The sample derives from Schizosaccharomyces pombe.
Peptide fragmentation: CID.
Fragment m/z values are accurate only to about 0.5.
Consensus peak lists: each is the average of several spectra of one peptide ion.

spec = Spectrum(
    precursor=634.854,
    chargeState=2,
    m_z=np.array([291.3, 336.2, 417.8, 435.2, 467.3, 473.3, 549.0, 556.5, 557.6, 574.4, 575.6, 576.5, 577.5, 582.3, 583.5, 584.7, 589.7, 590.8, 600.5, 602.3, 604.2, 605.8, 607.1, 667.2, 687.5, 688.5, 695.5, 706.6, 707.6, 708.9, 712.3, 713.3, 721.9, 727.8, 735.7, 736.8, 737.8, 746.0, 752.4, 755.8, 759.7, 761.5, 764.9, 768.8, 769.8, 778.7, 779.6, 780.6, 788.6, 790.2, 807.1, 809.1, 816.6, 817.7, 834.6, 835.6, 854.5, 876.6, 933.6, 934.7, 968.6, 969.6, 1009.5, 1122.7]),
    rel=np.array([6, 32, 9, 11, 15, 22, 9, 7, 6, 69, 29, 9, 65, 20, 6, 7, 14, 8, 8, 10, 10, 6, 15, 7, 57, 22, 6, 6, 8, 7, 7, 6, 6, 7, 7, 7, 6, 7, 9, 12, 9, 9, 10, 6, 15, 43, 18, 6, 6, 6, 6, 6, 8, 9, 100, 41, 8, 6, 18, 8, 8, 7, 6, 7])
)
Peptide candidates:
1) DGYVFITGRIK (confidence 0.99)
Modifications: none; Molecular formula: C59H93N15O16; Intensity explained: 59%; Backbone bonds with an ion: 9 of 10; Order not fixed by the main ion series: G8-R9
Fragment assignments:
336.2	b3
417.8	y7²⁺
435.2	b4
467.3	y8²⁺
473.3	y4
549.0	y9²⁺
574.4	y5
575.6	y5 M+1
577.5	y10²⁺
582.3	b5
687.5	y6
688.5	y6 M+1
695.5	b6
816.6	y7-H2O
834.6	y7
835.6	y7 M+1
933.6	y8
934.7	y8 M+1
1009.5	b9
1122.7	b10